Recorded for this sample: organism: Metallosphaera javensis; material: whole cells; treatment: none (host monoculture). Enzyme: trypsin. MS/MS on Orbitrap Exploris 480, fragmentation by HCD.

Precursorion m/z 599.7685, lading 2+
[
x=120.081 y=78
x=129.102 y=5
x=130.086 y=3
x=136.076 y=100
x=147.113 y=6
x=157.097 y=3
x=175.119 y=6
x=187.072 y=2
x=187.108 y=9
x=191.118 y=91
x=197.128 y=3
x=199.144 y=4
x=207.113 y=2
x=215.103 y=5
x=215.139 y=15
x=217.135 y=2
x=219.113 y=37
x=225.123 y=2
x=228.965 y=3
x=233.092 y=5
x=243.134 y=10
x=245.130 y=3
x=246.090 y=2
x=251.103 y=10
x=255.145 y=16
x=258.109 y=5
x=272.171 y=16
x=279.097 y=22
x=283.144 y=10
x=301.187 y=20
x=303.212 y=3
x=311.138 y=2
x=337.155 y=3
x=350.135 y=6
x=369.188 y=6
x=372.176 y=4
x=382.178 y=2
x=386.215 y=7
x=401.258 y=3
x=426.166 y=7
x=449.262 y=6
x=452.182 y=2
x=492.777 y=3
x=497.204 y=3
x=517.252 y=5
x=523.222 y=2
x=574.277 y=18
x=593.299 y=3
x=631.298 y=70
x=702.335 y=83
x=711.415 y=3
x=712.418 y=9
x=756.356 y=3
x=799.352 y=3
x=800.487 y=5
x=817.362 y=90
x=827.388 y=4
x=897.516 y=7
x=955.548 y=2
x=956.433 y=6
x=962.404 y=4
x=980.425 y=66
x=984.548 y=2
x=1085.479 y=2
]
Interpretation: AFYDAGGMNPR (0.99)
Elemental formula: C52H75N15O16S
Precursor error: -1.0 ppm
Backbone bonds with an ion: 9 of 10
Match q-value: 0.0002
Observed mass: 1197.522 Da
Ions assigned:
mz,ion
136.076,Y immonium
191.118,a2
817.362,y8
702.335,y7
120.081,F immonium
631.298,y6
980.425,y9
219.113,b2
279.097,int(YD)
574.277,y5
255.145,y2-NH3
272.171,y2
251.103,int(YD-CO)
283.144,int(FY-CO)
426.166,int(FYD)
386.215,y3
175.119,y1
350.135,int(YDA)
369.188,y3-NH3
517.252,y4
497.204,b4
799.352,y8-H2O
311.138,int(FY)
382.178,b3
187.072,int(DA)
246.090,int(MN)